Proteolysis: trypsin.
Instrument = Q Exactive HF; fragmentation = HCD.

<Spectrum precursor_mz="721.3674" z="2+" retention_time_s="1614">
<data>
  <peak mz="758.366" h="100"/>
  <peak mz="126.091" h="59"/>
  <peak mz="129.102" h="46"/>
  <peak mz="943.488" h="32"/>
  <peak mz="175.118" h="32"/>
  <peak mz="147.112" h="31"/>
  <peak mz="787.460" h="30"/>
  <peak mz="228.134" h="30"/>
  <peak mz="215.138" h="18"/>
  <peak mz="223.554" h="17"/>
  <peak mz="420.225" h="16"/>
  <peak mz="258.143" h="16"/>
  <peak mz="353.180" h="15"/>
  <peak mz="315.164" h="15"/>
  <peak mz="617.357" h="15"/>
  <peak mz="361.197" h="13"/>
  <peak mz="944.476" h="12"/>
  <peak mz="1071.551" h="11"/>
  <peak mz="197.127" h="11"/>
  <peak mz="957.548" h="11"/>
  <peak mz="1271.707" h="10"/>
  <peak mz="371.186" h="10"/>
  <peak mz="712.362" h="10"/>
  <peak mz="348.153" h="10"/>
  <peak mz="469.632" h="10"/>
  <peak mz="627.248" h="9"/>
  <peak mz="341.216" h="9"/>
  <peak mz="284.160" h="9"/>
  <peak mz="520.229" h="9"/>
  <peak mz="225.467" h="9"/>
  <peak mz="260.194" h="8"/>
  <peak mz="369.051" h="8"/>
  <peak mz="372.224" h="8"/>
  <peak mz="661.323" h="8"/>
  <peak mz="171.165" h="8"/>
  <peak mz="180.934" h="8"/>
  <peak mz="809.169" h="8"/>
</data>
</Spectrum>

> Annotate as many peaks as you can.
758.37 -> y5; 943.49 -> y7; 175.12 -> y1; 215.14 -> a2; 353.18 -> b3-H2O; 361.20 -> y2; 944.48 -> b8; 1071.55 -> y8; 371.19 -> b3; 712.36 -> precursor-H2O++; 661.32 -> y4

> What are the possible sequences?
{"ELQQGKPYHWR": "99%"}

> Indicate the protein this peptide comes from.
E3 ubiquitin-protein ligase HECTD1 (Hectd1, Q69ZR2), residues 655 to 665.